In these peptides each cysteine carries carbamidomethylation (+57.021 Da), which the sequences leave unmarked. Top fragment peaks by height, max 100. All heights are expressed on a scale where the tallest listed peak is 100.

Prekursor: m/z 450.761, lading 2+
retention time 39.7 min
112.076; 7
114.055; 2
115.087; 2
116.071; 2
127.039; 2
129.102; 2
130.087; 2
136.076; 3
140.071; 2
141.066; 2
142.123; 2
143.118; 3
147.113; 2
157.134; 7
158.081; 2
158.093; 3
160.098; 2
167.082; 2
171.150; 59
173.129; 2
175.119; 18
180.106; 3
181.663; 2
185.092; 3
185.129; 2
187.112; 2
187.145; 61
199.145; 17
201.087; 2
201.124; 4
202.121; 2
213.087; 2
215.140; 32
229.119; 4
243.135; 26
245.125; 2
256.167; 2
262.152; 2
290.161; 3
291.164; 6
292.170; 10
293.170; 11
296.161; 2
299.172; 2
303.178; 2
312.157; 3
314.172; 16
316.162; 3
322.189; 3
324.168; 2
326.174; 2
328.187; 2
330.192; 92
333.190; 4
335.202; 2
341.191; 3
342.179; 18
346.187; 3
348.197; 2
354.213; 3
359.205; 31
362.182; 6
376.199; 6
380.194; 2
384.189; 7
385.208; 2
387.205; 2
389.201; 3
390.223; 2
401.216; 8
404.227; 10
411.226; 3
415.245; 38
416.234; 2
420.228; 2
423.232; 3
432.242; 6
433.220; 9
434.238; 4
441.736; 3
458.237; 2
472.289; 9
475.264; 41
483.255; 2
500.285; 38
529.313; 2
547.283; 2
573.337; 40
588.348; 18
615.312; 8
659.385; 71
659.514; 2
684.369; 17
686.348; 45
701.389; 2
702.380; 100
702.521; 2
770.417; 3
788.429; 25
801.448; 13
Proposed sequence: VVETIPSR (confidence 0.99)
Modified residues: none | Explained intensity: 31% | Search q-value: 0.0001 | Source protein: Sulfate adenylyltransferase subunit 2 (cysD, P9WIK1) | Position in protein: 111-118 | Observed mass: 899.507 Da | Order not fixed by the main ion series: none
Peaks accounted for:
158.093 y1-NH3+
171.150 a2+
175.119 y1+
199.145 b2+
245.125 y2-NH3+
262.152 y2+
328.187 b3+
341.191 y3-H2O+
342.179 y3-NH3+
359.205 y3+
411.226 b4-H2O+
472.289 y4+
573.337 y5+
684.369 y6-H2O+
702.380 y6+
801.448 y7+
Likely also present: IEAIAATGR, 2+, precursor 451.26. Ions: b2+ 243.135, b3+ 314.172, y3+ 333.190, y4+ 404.227, y5+ 475.264, y6+ 588.348, y7+ 659.385, y8+ 788.429

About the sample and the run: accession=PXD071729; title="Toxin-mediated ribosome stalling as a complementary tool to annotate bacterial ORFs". Species of origin: Mycobacterium tuberculosis H37Rv. Digestion protease: trypsin. The data come from Orbitrap Eclipse.